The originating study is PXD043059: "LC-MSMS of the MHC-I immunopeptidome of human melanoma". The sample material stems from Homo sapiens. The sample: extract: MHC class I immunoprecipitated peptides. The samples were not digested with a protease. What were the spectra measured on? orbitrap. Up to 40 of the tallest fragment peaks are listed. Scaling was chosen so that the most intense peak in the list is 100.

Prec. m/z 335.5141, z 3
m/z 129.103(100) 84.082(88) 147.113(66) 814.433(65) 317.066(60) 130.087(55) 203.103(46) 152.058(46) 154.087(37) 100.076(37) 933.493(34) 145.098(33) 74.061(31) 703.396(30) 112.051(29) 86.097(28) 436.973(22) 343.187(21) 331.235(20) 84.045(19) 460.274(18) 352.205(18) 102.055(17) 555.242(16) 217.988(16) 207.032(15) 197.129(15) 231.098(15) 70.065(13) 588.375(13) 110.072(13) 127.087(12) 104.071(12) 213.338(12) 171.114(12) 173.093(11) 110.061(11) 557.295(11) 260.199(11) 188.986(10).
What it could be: {"ATEDKEALK": "confident"}
Molecular formula: C42H73N11O17 | Calculated monoisotopic mass: 1003.5186 Da | Mass error: +1.9 ppm | Matched intensity: 58% | Backbone bonds with an ion: 8 of 8 | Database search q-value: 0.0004 | Protein: Poly [ADP-ribose] polymerase 1 (PARP1, P09874) | Organism: Homo sapiens | Order taken from the database: none
Ion assignments: y1^2+ at 74.061 | E-H2O immonium at 84.045 | K-NH3 immonium at 84.082 | L/I immonium at 86.097 | E immonium at 102.055 | y1-H2O at 129.103 | y1-NH3 at 130.087 | a2 at 145.098 | y1 at 147.113 | b2 at 173.093 | y2 at 260.199 | y3 at 331.235 | y6^2+ at 352.205 | y4 at 460.274 | y5 at 588.375 | y6 at 703.396 | y7-H2O at 814.433 | y8 at 933.493